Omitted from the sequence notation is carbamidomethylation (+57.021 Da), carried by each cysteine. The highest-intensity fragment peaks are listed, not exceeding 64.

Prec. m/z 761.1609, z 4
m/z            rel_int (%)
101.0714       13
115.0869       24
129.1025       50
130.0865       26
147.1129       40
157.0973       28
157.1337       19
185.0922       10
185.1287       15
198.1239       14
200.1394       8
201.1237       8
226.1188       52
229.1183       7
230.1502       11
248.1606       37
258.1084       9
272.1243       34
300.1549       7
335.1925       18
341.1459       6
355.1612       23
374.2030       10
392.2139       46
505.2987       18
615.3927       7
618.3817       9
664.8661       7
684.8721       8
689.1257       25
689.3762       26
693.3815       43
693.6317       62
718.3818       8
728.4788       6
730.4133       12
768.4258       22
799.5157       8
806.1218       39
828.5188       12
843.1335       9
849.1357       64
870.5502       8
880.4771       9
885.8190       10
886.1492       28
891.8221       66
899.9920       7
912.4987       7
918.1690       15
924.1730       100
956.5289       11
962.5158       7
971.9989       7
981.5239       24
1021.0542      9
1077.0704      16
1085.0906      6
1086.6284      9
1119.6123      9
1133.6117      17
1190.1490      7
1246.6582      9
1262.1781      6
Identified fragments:
147.1129 → y1 +K
248.1606 → y2 +T
335.1925 → y3 +S
392.2139 → y4 +G
505.2987 → y5 +I
618.3817 → y6 +L
828.5188 → y8 +PL
730.4133 → y20+++
768.4258 → y21+++ +N
806.1218 → y22+++ +L
849.1357 → y23+++ +E
891.8221 → y24+++ +Q
924.1730 → y25+++ +P
693.3815 → y25++++
962.5158 → y26+++ +D
981.5239 → y27+++ +G
157.0973 → b2 +VG
272.1243 → b3 +D
130.0865 → y1-NH3
230.1502 → y2-H2O
374.2030 → y4-H2O
129.1025 → a2
198.1239 → int PQ-CO
201.1237 → int SL
226.1188 → int PQ
258.1084 → int QE
341.1459 → int DPQ
355.1612 → int PQE
101.0714 → Q immonium
693.6317 → y25++++ iso1
Sequence: VGDPQELNGITRSLCAFRQAPLLIGSTK
Conf.: firm
Other possibilities: nothing close
Molecular formula: C132H221N39O41S
Calculated monoisotopic mass: 3040.6128 Da
Bonds covered: 15 of 27
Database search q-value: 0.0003
Protein: Fatty acid synthase (Fasn, P19096)
Order taken from the database: G9-A20, P21-L22

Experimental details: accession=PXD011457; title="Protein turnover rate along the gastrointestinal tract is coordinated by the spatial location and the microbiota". The sample material stems from Mus musculus. Conditions of this sample: fraction: SAX fraction pH 3. Proteins were subjected to digestion with trypsin. The spectra were recorded with HCD fragmentation.